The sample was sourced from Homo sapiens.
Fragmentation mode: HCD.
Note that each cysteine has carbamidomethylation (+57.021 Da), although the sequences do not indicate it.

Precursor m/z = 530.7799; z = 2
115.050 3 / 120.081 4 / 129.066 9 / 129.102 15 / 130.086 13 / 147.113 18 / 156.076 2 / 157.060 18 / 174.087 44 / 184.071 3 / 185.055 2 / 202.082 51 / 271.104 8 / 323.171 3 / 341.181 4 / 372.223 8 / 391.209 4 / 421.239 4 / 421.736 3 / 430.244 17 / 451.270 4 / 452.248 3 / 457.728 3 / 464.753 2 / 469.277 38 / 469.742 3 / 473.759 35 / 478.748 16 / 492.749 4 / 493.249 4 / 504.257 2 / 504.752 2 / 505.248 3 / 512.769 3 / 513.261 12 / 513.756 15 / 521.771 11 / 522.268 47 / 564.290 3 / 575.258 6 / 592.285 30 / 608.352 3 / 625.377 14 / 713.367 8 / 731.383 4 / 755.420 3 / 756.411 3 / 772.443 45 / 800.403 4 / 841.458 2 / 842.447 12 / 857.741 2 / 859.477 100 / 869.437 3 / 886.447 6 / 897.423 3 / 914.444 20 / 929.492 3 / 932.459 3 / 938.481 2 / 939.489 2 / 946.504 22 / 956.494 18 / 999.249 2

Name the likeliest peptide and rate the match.
NSSFRPPQK, probability 99%

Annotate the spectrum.
120.08 is imm F, 129.10 is y1-H2O, 130.09 is y1-NH3, 147.11 is y1, 174.09 is a2, 184.07 is b2-H2O, 185.06 is b2-NH3, 202.08 is b2, 271.10 is b3-H2O, 323.17 is internal PPQ, 372.22 is y3, 391.21 is internal SFR, 421.24 is y7-H2O++, 430.24 is y7++, 452.25 is y4-NH3, 457.73 is b8++, 464.75 is y8-H2O++, 469.28 is y4, 473.76 is y8++, 521.77 is precursor-H2O++, 522.27 is precursor-NH3++, 564.29 is a5, 575.26 is b5-NH3, 592.29 is b5, 608.35 is y5-NH3, 625.38 is y5, 755.42 is y6-NH3, 772.44 is y6, 841.46 is y7-H2O, 842.45 is y7-NH3, 859.48 is y7, 886.45 is a8, 897.42 is b8-NH3, 914.44 is b8, 929.49 is y8-NH3, 946.50 is y8

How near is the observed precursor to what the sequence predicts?
Computed m/z 530.7803, giving -0.8 ppm error.

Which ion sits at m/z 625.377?
The signal at m/z 625.377 corresponds to y5, namely the last 5 residues (RPPQK), charge 1+.

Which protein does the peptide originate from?
Serine/threonine-protein kinase PAK 6 (PAK6, Q9NQU5), residues 288 to 296.